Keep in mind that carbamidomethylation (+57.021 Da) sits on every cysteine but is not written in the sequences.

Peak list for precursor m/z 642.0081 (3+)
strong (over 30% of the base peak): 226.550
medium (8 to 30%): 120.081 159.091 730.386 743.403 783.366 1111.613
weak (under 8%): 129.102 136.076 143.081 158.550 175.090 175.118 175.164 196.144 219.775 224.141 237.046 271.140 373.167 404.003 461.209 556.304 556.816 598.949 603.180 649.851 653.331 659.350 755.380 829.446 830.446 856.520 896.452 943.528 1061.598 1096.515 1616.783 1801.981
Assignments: 175.12 [y1]; 743.40 [y6]; 830.45 [y7]; 943.53 [y8]; 1111.61 [y10]; 556.30 [y10++]; 143.08 [b2]; 271.14 [b3]; 159.09 [imm. W]
Best hit: AAQAVWWPALSPDEVKR
Confidence in the match: strong
Mass error: +1.1 ppm; Matched intensity: 22%; Backbone bonds with an ion: 7 of 16

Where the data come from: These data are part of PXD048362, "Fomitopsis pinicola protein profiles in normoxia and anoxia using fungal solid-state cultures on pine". The material is from Fomitopsis pinicola. Protein digestion was performed with trypsin. Instrument for these spectra: Orbitrap Exploris 480.